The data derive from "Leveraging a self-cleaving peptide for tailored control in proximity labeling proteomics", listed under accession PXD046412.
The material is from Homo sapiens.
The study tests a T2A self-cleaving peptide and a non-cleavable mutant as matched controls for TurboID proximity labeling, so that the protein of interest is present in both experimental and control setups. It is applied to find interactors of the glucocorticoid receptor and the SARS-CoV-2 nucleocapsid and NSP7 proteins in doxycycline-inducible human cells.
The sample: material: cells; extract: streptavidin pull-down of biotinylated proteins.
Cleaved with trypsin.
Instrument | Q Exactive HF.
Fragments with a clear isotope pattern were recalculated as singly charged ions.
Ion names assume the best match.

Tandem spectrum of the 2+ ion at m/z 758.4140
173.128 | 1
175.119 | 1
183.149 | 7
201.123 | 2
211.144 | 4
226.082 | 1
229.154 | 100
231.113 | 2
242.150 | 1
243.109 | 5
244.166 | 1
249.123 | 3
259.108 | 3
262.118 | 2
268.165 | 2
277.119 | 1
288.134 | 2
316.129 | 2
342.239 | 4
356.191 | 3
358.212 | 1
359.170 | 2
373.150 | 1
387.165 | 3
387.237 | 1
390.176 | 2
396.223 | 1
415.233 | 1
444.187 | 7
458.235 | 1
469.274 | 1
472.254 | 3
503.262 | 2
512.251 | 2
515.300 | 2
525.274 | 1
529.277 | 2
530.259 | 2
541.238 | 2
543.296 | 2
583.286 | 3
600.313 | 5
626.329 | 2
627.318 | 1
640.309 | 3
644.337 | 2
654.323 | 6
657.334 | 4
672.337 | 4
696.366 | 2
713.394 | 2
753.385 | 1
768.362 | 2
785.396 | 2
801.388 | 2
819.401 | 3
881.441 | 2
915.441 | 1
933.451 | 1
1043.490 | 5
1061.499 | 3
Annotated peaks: y2 +PL at 229.154; y3 +L at 342.239; b2 +EF at 277.119; b7 at 672.337; b8 +F at 819.401; b9 +N at 933.451; b10 +Q at 1061.499; y2-H2O at 211.144; b2-H2O at 259.108; b3-H2O at 316.129; b4-H2O at 387.165; b5-H2O at 444.187; b6-H2O at 541.238; b7-H2O at 654.323; b8-H2O at 801.388; b9-H2O at 915.441; b10-H2O at 1043.490; a2 at 249.123; a7 at 644.337; int QI at 242.150; int NQ at 243.109; int FN at 262.118; int GPL at 268.165; int NQI at 356.191; int PLF at 358.212; int FNQ at 390.176; int GPLF at 415.233; int NQIL at 469.274; int PLFN at 472.254; int LFNQ at 503.262; int PLFNQ at 600.313
Interpretation: EFGAGPLFNQILPL
Estimated probability: 0.99
Lower-ranked matches: none close
Modified residues: none; Elemental formula: C73H110N16O19; Calculated mass: 1514.8133 Da; Error: +0.1 ppm; Bonds covered: 7 of 13; Organism: Homo sapiens